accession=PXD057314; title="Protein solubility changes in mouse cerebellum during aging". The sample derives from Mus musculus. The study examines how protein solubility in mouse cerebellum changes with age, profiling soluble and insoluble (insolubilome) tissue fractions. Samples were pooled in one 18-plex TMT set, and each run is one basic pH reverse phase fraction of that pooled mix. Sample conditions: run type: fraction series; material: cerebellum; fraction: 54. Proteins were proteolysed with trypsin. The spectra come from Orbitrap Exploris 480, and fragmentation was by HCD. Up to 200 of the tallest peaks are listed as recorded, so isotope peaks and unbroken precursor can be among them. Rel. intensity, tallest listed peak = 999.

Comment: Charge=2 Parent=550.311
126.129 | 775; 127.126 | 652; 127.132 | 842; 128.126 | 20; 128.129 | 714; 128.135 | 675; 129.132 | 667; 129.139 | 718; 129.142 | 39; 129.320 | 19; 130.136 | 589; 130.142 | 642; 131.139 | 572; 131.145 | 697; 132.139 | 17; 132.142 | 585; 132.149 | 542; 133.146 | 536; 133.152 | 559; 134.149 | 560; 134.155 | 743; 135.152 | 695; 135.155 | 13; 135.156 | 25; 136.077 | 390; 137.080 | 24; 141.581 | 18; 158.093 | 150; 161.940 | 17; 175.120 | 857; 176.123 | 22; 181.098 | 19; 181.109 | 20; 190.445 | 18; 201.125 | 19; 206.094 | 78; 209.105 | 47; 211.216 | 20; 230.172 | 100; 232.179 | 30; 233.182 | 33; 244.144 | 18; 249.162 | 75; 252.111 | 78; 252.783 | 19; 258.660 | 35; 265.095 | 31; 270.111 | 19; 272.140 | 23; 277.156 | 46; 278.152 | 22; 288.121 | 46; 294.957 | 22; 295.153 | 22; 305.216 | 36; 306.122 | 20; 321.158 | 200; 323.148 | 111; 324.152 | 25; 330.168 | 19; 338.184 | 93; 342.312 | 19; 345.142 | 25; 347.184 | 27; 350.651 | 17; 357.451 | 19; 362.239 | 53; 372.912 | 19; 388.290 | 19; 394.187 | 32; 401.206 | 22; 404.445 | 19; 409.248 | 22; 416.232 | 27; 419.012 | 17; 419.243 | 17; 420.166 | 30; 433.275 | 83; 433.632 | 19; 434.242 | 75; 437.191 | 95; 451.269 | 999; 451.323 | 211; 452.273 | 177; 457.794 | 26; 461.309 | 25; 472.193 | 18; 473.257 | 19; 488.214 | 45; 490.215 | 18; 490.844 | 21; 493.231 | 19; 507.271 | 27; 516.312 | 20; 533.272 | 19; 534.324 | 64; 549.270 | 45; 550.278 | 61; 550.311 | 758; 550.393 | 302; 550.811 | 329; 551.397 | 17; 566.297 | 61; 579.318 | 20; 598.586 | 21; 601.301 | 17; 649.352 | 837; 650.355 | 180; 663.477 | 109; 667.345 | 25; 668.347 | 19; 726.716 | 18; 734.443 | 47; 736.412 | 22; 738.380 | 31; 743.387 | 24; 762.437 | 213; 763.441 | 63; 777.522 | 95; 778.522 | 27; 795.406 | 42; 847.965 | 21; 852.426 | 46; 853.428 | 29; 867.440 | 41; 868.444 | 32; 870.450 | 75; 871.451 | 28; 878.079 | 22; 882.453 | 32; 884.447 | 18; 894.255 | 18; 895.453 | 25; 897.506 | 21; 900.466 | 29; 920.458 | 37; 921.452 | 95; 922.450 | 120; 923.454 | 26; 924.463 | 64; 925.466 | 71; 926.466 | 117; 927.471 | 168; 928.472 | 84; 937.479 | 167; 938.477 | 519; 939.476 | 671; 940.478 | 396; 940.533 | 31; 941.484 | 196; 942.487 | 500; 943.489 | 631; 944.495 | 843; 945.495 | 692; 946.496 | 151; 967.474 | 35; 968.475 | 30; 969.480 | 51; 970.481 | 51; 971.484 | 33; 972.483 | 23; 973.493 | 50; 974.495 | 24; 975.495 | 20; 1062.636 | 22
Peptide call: [TMTpro]-GATDLYR [near certain]
Calculated mass: 1098.5994 Da; Cleavages seen: 6 of 6; Species: Mus musculus; Measured neutral mass: 1098.607 Da; Stretches of unproven order: none
Explained peaks: 126.129 tag reporter; 127.126 tag reporter; 127.132 tag reporter; 128.126 tag reporter; 128.129 tag reporter; 128.135 tag reporter; 129.132 tag reporter; 129.139 tag reporter; 129.142 tag reporter; 130.136 tag reporter; 130.142 tag reporter; 131.139 tag reporter; 131.145 tag reporter; 132.139 tag reporter; 132.142 tag reporter; 132.149 tag reporter; 133.146 tag reporter; 133.152 tag reporter; 134.149 tag reporter; 134.155 tag reporter; 135.152 tag reporter; 135.155 tag reporter; 135.156 tag reporter; 136.077 immonium Y; 137.080 immonium Y iso1; 158.093 y1-NH3; 175.120 y1; 176.123 y1 iso1; 270.111 int ATD-H2O; 288.121 int ATD; 305.216 tag ion; 321.158 y2-NH3; 330.168 int TDL; 338.184 y2; 362.239 b1; 401.206 int ATDL; 433.275 b2; 434.242 y3-NH3; 451.269 y3; 452.273 y3 iso1; 493.231 int TDLY; 516.312 b3-H2O; 534.324 b3; 550.311 precursor²⁺; 550.811 precursor²⁺ iso1; 566.297 y4; 649.352 b4; 650.355 b4 iso1; 667.345 y5; 668.347 y5 iso1; 734.443 a5; 738.380 y6; 762.437 b5; 763.441 b5 iso1